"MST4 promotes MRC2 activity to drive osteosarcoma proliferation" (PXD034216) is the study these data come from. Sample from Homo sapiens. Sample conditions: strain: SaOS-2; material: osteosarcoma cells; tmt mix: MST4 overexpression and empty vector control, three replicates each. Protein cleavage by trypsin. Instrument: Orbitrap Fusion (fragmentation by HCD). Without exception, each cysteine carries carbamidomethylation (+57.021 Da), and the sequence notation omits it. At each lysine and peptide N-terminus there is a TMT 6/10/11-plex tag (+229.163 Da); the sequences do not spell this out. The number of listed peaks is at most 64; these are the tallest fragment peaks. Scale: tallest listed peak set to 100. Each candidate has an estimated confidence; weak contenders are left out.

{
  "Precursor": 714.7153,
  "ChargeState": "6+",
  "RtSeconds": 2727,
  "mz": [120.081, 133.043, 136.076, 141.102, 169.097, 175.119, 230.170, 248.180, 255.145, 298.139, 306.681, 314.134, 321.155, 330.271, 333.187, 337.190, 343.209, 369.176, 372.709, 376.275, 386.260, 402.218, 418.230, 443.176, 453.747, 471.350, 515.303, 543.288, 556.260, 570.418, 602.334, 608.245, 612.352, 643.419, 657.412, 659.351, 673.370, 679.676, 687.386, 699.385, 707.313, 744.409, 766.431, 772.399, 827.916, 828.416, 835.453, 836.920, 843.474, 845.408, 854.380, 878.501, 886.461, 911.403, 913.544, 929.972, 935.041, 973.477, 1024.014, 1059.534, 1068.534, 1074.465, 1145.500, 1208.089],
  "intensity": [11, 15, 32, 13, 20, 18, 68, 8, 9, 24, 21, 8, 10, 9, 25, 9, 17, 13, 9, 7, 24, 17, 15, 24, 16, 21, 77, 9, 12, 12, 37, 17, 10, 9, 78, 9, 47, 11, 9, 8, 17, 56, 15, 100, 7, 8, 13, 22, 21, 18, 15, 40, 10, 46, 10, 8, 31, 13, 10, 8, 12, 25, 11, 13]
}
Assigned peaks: y13++ (772.40), b9++ (657.41), cleaved tag (230.17), b6 (744.41), b5 (673.37), b13++ (878.50), b4 (602.33), b14++ (935.04), b2 (386.26), int(PSEE) (443.18), int(PAE) (298.14), y14++ (836.92), b7 (843.47), int(LK) (471.35), int(PA) (169.10), y9 (845.41), y1 (175.12), y3 (343.21), int(PA-CO) (141.10), int(PAEA) (369.18), y22++ (1208.09), int(PSEEL) (556.26), int(VLK) (570.42), y18++ (1024.01), y15++ (886.46), y11++ (659.35), y5 (543.29), y2-NH3 (255.15), y14-H2O++ 13C (828.42), y19++ (1059.53), y16++ (929.97), int(PEKD) (699.39), int(PSE) (314.13), y14-H2O++ (827.92)
Potential peptides:
  GVSEAAVLKPSEELPAEATSSVEPEKDSGSAAEAPR (prob. 98%)
Modified residues: only the fixed ones; Theoretical neutral mass: 4282.2425 Da; Precursor mass error: +1.3 ppm; Cleavages seen: 19 of 35; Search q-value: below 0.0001; Neutral mass: 4282.248 Da; Order not shown by the fragments: G1-V2, S3-E4, L8-K9, P10-E13, P15-E17, T19-S20, P24-E25, K26-D27, S28-A31, A32-E33, A34-P35